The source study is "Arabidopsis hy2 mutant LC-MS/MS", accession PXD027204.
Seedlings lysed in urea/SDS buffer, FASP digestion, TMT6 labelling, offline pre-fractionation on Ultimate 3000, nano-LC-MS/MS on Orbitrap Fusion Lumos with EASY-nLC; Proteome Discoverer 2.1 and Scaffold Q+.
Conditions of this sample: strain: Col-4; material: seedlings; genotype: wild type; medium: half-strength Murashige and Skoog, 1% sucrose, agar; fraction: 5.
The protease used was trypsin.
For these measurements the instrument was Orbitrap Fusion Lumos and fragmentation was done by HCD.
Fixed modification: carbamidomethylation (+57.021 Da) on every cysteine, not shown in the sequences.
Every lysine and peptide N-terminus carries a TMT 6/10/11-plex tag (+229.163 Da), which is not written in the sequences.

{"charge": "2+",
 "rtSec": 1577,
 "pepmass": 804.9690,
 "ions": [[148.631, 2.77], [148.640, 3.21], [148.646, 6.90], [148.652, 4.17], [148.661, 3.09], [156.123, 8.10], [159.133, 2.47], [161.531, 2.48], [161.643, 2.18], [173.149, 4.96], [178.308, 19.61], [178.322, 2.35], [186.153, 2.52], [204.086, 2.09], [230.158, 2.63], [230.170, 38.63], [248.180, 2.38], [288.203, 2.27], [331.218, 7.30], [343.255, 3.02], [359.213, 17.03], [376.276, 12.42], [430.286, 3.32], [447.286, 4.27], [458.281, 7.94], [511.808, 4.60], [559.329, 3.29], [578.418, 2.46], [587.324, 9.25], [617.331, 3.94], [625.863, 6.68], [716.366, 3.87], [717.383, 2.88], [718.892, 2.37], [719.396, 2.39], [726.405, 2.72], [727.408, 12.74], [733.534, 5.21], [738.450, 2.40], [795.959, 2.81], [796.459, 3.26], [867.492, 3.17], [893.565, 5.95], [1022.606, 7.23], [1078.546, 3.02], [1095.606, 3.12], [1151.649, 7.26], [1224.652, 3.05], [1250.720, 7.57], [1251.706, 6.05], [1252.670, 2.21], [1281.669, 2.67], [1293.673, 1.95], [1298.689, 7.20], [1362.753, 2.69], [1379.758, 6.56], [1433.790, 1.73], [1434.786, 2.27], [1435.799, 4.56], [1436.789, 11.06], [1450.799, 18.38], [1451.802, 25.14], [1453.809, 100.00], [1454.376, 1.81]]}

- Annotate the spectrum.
  376.276 = y1, 733.534 = y2, 893.565 = y3, 1022.606 = y4, 511.808 = y4^2+, 1151.649 = y5, 1250.720 = y6, 625.863 = y6^2+, 359.213 = b1, 458.281 = b2, 587.324 = b3, 716.366 = b4, 617.331 = b6^2+, 331.218 = a1, 430.286 = a2, 559.329 = a3, 795.959 = precursor-H2O^2+, 796.459 = precursor-NH3^2+, 230.170 = intact tag

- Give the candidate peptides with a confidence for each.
  EVEECKK, 99%

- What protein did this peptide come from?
  Ribulose bisphosphate carboxylase small subunit 2B, chloroplastic (RBCS-2B, P10797), residues 141 to 147 (not unique: other genes encoding it, 5).

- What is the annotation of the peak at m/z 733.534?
  m/z 733.534 = y2; the last 2 residues (KK), charge 1+.

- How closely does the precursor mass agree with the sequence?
  We calculate m/z 804.9653, so the error is +4.5 ppm.